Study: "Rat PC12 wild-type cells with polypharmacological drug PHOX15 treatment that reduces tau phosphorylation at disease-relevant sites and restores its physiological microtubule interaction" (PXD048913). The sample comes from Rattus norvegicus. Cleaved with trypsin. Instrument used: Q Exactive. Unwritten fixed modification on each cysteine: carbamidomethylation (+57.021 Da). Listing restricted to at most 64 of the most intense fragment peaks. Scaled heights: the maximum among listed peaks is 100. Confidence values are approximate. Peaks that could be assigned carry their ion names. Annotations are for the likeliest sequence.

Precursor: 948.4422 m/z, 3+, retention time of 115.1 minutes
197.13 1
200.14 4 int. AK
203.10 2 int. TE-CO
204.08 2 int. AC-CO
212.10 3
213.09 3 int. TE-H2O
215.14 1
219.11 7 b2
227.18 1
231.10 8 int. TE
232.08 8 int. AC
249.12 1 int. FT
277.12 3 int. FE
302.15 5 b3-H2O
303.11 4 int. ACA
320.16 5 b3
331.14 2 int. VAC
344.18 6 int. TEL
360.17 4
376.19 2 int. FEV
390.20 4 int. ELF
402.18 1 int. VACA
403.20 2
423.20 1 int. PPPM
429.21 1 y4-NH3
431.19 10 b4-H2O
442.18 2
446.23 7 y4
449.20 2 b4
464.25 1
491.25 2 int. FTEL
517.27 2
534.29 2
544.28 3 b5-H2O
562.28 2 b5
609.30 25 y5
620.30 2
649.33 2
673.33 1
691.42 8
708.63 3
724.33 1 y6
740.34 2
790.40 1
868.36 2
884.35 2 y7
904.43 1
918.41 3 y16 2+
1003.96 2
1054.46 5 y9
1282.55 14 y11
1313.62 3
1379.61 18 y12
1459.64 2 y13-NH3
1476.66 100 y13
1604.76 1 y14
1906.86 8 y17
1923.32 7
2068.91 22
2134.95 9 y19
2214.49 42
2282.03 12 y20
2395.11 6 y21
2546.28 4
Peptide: AFTELFEVACAKPPPMGLCDYPSSR [confident]
Modified residues: only the fixed ones
Calculated monoisotopic mass: 2842.3128 Da
Error: -2.8 ppm
Backbone bonds with an ion: 16 of 24
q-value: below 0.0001
Protein: Tubulin tyrosine ligase like 12 (Ttll12, D4A1Q9)
Species: Rattus norvegicus
Order not fixed by the main ion series: A1-F2, E7-V8, C10-A11, P15-M16, G17-L18, P22-R25